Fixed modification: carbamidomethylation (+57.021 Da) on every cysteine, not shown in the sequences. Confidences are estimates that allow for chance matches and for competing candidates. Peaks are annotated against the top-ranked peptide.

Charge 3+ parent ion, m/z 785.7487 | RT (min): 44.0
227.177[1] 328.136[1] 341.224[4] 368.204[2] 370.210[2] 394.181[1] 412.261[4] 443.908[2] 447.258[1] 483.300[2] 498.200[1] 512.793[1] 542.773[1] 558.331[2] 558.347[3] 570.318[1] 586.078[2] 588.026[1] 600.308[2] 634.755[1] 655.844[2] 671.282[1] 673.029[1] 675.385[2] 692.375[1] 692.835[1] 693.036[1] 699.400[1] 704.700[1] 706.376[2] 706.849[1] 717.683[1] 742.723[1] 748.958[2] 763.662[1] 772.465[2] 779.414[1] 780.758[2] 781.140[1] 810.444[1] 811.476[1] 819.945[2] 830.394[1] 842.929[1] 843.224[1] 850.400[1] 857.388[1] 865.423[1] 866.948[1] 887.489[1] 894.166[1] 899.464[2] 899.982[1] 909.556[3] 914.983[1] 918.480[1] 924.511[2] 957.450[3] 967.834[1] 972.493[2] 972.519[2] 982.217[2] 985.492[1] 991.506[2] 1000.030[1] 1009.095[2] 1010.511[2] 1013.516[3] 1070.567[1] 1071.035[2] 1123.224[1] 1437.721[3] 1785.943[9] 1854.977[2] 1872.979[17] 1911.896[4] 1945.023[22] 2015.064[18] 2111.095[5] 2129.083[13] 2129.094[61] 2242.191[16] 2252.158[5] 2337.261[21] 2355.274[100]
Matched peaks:
| m/z | ion |
|---|---|
| 558.33 | y5 |
| 772.47 | y7 +TI |
| 512.79 | y9²⁺ +DH |
| 819.95 | y14²⁺ |
| 1785.94 | y15 +F |
| 1872.98 | y16 +S |
| 972.49 | y17²⁺ +A |
| 2015.06 | y18 +A |
| 2129.08 | y19 +N |
| 2242.19 | y20 +I |
| 227.18 | b2 +II |
| 341.22 | b3 +N |
| 412.26 | b4 +A |
| 483.30 | b5 +A |
| 570.32 | b6 +S |
| 842.93 | b15²⁺ |
| 899.46 | b16²⁺ +I |
| 1854.98 | y16-H2O |
| 2111.10 | y19-H2O |
| 699.40 | b7-H2O |
| 2355.27 | prec |
| 370.21 | INAA internal |
ID: IINAASFTVEREDHTIGNIVR - 99%
Mods: none; Mass error: -4.2 ppm; Bonds covered: 11 of 20; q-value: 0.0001; From protein: DNA-directed RNA polymerases II, IV and V subunit 11 (NRPB11, Q38859); Protein positions: 27-47; Observed mass: 2354.224 Da

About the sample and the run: Biological source: Arabidopsis thaliana. Sample details: material: seedlings; time: 10 days; extract: anti-GFP immunoprecipitation. Protease: trypsin. The peptide ions were fragmented by CID; the mass spectrometer was timsTOF Pro.